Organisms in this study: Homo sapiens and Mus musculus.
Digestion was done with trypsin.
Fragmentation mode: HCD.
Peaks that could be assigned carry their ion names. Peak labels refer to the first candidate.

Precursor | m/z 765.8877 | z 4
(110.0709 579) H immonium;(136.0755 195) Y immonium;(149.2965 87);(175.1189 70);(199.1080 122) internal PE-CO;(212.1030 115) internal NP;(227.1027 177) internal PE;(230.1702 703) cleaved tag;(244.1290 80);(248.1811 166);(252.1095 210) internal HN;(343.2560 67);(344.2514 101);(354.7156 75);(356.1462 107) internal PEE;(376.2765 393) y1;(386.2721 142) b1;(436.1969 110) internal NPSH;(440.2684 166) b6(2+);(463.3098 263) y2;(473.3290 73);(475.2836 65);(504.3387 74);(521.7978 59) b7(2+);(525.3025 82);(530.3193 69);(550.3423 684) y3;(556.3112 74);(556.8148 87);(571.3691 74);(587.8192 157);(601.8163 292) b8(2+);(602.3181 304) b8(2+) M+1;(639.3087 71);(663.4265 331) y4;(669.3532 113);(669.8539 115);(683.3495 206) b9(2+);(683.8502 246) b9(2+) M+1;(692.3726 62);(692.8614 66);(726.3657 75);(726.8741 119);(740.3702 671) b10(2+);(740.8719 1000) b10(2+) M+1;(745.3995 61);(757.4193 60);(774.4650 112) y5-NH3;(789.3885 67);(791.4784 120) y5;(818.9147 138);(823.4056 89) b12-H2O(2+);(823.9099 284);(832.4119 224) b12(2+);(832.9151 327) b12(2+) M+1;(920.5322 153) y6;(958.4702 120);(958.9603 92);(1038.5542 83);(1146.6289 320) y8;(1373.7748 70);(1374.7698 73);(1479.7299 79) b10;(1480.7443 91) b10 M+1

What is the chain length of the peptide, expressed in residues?
A total of 22 residues.

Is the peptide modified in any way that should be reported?
Yes. Reportable: a TMT 6/10/11-plex tag on the N-terminus, carbamidomethylation on C8 and a TMT 6/10/11-plex tag on K22.

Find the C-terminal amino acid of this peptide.
Lysine (K)

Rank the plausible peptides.
[+229.1629]-RPPGLEYC[+57.0215]YNPSHNPEEQLSSK[+229.1629]
Reliability: near certain, 99%

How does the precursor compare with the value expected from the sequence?
Theoretical m/z 765.8867; mass error +1.3 ppm.

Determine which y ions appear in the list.
y1, y2, y3, y4, y5, y6 and y8.